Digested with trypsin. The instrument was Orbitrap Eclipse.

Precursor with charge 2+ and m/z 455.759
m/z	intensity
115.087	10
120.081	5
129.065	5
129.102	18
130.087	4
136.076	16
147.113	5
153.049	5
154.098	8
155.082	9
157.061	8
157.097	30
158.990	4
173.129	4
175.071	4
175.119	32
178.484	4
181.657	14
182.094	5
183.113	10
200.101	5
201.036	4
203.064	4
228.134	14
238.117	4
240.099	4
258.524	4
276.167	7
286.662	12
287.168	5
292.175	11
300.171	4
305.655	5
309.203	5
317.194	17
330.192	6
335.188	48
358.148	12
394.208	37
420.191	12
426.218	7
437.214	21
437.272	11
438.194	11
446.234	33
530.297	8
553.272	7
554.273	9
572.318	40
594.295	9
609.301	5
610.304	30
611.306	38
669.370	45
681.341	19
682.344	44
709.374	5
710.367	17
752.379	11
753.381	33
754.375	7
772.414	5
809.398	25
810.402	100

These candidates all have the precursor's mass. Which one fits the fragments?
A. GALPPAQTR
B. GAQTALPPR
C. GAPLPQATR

Answer A: GALPPAQTR. The b and y ion matches total 7 for A, 2 for B and 5 for C.

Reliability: probable
Matched peaks: {"b2": 129.065, "y1": 175.119, "y2": 276.167, "y5 2+": 286.662, "y6 2+": 335.188, "y5": 572.318, "y6": 669.370}